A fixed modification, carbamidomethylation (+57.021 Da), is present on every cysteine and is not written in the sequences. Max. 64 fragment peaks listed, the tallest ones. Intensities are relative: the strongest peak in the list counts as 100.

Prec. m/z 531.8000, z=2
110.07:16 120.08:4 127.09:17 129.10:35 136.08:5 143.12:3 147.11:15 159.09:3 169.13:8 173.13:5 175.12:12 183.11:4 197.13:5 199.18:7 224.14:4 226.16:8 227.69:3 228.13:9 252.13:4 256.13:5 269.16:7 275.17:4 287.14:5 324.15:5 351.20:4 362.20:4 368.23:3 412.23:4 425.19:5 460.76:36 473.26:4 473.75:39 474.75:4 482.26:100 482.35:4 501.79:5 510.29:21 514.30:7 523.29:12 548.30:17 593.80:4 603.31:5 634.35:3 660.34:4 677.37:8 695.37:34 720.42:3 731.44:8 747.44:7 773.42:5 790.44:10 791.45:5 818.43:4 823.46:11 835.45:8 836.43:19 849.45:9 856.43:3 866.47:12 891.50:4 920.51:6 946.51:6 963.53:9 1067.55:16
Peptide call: VPK(+43.01)FSVSGAK
Probability: 90%
Chemical formula: C48H79N13O14 | Monoisotopic mass: 1061.5869 Da | Precursor mass error: -1.4 ppm | Explained intensity: 51% | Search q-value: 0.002 | Protein match: Neuroblast differentiation-associated protein AHNAK (AHNAK, Q09666) | Location: 436-445 | Organism: Homo sapiens | Neutral mass: 1061.585 Da
Assigned peaks: 482.26 y9²⁺, 473.75 y9-NH3²⁺, 129.10 y1-H2O, 695.37 y7, 548.30 y6, 147.11 y1, 523.29 prec-NH3²⁺, 866.47 y8, 849.45 y8-NH3, 963.53 y9, 169.13 a2, 677.37 y7-H2O, 269.16 int. PK(+43.01), 946.51 y9-NH3, 197.13 b2, 120.08 imm(F), 362.20 y4, 351.20 b6²⁺, 473.26 y9-H2O²⁺, 275.17 y3, 368.23 b3

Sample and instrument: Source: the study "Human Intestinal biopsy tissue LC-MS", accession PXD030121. Biological source: Homo sapiens. Recorded for this sample: material: colon biopsy tissue; clinical group: severe ulcerative colitis; treatment: none (no infliximab history). The protease used was trypsin. Setup: Orbitrap Exploris 480, HCD.